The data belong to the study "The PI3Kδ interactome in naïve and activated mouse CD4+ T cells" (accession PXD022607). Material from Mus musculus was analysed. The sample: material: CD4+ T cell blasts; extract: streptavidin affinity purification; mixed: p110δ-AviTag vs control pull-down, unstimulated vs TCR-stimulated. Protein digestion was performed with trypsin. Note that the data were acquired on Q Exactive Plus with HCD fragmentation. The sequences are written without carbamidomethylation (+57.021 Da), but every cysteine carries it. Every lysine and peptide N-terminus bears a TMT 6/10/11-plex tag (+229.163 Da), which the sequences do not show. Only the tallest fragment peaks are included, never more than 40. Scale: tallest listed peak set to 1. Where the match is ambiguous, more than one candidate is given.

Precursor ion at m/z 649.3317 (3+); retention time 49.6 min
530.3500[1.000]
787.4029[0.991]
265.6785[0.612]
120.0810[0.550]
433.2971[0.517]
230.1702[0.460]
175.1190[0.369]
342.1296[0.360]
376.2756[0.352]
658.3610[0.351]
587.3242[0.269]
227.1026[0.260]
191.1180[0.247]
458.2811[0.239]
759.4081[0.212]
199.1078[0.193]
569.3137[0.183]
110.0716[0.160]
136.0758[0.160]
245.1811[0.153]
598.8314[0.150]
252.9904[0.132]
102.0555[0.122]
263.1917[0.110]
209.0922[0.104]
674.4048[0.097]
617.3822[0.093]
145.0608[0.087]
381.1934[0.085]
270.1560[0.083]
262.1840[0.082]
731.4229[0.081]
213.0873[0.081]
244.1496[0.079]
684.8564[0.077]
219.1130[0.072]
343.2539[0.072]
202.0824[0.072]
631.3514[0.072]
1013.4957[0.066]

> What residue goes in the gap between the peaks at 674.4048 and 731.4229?
The match is glycine (G): gap 57.0181, residue mass 57.0215.

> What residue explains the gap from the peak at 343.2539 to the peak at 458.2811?
The step is 115.0272; aspartate (D) has residue mass 115.0269 and matches it.

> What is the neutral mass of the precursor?
Neutral mass = 3 × (m/z − 1.00728) = 1944.973 Da.

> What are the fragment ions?
- 376.28: y1
- 433.30: y2
- 530.35: y3
- 265.68: y3++
- 617.38: y4
- 674.40: y5
- 731.42: y6
- 343.25: b1
- 458.28: b2
- 587.32: b3
- 658.36: b4
- 787.40: b5
- 1013.50: b7
- 569.31: b3-H2O
- 759.41: a5
- 145.06: int(SG)
- 199.11: int(EP-CO)
- 202.08: int(SGG)
- 209.09: int(EP-H2O)
- 227.10: int(EP)
- 342.13: int(PED)
- 102.06: Imm-E
- 230.17: intact tag

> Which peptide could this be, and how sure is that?
LDEAEPEDSGGSPGK, very likely, 90%